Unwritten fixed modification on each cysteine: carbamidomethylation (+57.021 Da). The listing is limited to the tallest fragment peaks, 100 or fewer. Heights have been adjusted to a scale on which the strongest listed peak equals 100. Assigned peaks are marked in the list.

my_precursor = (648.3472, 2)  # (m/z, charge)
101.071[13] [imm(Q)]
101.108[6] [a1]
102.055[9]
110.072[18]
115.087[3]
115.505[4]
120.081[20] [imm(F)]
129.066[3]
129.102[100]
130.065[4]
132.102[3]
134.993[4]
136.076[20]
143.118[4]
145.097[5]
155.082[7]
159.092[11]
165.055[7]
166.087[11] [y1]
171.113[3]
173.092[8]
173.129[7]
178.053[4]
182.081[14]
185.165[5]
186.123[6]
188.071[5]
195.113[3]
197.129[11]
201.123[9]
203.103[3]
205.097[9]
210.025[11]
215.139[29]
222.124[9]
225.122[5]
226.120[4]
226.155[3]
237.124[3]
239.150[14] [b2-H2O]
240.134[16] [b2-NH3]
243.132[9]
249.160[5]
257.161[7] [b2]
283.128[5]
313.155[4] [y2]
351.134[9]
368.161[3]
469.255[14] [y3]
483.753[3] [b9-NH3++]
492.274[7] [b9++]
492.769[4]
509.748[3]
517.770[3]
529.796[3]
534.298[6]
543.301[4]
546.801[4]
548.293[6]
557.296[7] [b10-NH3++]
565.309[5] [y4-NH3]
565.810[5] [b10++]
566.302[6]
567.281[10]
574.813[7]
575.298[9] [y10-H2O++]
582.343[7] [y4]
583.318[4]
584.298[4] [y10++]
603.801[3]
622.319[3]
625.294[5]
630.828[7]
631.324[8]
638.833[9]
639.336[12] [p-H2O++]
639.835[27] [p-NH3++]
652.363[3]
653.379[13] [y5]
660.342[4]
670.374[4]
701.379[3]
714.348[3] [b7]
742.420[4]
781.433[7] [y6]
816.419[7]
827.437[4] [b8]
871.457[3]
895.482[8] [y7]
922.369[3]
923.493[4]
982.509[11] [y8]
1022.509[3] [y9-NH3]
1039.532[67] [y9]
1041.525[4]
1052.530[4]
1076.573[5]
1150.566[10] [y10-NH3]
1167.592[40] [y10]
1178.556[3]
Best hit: KQGSNQAIRFF
Match probability: 99%
Modifications: none | Formula: C58H90N18O16 | Calculated monoisotopic mass: 1294.6782 Da | Matched intensity: 40% | Backbone bonds with an ion: 10 of 10 | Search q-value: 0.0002 | Protein: Tricarboxylate transport protein, mitochondrial (SLC25A1, P53007) | Order not fixed by the main ion series: none

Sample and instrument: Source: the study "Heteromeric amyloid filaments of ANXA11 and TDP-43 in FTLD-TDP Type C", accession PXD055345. The sample was prepared from Homo sapiens. Sample details: material: prefrontal cortex, sarkosyl-insoluble filament extract; clinical group: FTLD-TDP type C; extract: sarkosyl-insoluble, chymotrypsin digest; fraction: 3. Peptides were produced with chymotrypsin as the protease. Precursors were fragmented using HCD; instrument: Q Exactive Plus.